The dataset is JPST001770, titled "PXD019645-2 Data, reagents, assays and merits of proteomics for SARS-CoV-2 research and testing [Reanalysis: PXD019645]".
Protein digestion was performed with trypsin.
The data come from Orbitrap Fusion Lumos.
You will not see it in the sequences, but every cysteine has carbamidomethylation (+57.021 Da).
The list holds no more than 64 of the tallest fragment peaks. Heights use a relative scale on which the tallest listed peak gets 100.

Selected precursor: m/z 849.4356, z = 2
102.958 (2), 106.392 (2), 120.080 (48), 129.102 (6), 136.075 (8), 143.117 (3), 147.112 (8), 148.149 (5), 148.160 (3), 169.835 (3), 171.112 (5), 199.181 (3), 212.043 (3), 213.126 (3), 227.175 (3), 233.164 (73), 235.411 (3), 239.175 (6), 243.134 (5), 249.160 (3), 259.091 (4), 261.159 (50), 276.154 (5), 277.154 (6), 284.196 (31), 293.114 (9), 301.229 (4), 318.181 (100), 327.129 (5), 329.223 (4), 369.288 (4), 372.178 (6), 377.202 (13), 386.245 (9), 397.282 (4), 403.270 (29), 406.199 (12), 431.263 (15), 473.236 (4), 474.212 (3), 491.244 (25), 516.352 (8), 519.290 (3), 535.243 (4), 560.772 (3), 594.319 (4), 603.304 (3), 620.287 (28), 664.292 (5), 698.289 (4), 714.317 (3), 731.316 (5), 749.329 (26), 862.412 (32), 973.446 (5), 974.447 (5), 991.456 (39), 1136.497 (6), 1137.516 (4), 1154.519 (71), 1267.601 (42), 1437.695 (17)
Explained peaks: 147.112 is y_1, 276.154 is y_2, 377.202 is y_3, 491.244 is y_4, 620.287 is y_5, 749.329 is y_6, 862.412 is y_7, 991.456 is y_8, 1154.519 is y_9, 1267.601 is y_10, 1437.695 is y_12, 261.159 is b_2, 318.181 is b_3, 431.263 is b_4, 129.102 is y_1-H2O, 473.236 is y_4-H2O, 731.316 is y_6-H2O, 973.446 is y_8-H2O, 1136.497 is y_9-H2O, 233.164 is a_2, 403.270 is a_4, 143.117 is LG-CO internal, 171.112 is LG internal, 199.181 is LL-CO internal, 227.175 is LL internal, 243.134 is EL internal, 249.160 is LY-CO internal, 259.091 is EE internal, 277.154 is LY internal, 284.196 is LGL internal, 293.114 is YE internal, 372.178 is ELE internal, 397.282 is LGLL internal, 406.199 is LYE internal, 120.080 is imm F, 136.075 is imm Y, 974.447 is y_8-H2O 13C
Interpretation: FLGLLYELEENTEK
Match confidence: 99%
Next best: none in contention
Modifications: none
Theoretical neutral mass: 1696.8560 Da
Precursor error: +0.4 ppm
Share of listed intensity explained: 88%
Bonds covered: 12 of 13
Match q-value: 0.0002
Measured neutral mass: 1696.857 Da
Order not shown by the fragments: F1-L2